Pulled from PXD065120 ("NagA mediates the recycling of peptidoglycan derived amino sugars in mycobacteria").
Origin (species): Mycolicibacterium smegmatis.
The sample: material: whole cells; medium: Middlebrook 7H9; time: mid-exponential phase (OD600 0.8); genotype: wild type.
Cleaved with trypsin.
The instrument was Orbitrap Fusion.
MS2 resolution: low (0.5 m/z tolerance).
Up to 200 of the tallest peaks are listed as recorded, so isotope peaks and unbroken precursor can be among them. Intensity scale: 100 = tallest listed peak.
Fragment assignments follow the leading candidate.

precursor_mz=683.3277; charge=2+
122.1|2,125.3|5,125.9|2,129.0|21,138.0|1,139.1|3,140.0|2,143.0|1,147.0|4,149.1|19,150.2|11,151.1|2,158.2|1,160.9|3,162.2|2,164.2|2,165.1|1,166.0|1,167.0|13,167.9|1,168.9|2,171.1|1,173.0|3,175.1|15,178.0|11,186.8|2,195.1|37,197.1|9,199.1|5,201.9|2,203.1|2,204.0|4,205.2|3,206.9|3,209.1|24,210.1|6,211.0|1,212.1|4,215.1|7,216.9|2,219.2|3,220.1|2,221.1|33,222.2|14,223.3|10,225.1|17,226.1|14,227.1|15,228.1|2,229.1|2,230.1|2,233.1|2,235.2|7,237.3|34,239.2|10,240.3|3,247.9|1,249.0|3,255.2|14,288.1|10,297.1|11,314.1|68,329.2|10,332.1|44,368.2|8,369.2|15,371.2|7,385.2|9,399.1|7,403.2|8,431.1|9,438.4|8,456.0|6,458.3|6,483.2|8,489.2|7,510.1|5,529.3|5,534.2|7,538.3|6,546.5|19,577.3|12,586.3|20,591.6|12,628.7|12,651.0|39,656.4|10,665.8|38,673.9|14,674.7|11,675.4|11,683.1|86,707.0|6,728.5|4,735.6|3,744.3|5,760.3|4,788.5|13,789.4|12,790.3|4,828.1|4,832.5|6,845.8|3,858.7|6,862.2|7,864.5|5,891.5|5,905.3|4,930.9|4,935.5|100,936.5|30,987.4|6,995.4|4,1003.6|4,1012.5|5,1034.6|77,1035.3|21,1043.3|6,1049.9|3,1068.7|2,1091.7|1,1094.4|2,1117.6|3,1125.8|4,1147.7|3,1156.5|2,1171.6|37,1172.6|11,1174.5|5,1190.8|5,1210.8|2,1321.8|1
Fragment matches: y1 +R at 175.1, y6 at 788.5, y7 +F at 935.5, y8 +V at 1034.6, y9 +H at 1171.6, y9++ at 586.3, b2 +GH at 195.1, b3 +H at 332.1, b4 +V at 431.1, y2-NH3 at 255.2, y3-H2O at 368.2, y3-NH3 at 369.2, y4-NH3 at 529.3, y5-H2O++ at 329.2, b3-H2O at 314.1, b10-NH3 at 1174.5, a2 at 167.0, y7 M+1 at 936.5, y9 M+1 at 1172.6
Peptide call: GHHVFIEC(cam)NPR
Probability correct: 99%
Modified residues: carbamidomethylation on C8 | Molecular formula: C59H88N20O16S | Calculated monoisotopic mass: 1364.6408 Da | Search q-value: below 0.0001 | Neutral mass: 1364.641 Da